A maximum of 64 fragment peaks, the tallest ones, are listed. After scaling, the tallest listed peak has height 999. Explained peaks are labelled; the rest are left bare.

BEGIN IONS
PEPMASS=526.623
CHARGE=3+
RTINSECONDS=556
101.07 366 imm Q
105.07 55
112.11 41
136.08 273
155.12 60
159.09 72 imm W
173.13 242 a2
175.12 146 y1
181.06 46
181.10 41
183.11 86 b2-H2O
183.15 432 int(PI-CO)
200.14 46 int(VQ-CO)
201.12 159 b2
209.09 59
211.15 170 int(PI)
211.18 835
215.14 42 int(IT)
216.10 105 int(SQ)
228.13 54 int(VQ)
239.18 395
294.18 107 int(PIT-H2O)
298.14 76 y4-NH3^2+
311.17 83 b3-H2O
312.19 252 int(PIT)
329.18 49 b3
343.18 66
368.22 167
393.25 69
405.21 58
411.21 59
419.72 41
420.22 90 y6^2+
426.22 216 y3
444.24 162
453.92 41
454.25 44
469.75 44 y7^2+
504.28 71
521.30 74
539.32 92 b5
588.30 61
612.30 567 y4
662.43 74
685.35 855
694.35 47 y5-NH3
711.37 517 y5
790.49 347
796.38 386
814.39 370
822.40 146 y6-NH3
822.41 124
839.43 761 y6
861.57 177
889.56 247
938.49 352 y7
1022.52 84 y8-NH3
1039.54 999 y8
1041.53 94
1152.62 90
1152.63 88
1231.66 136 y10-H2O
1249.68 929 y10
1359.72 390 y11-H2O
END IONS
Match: LSQPITVQVWNHR
Confidence: high, 99%
Mods: none | Backbone bonds with an ion: 9 of 12 | Measured neutral mass: 1576.847 Da

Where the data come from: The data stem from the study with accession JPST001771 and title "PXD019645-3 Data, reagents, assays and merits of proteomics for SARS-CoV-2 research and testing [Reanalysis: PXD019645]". The sample: material: cells. Peptides were produced with trypsin as the protease. The measurements were made on Orbitrap Fusion Lumos.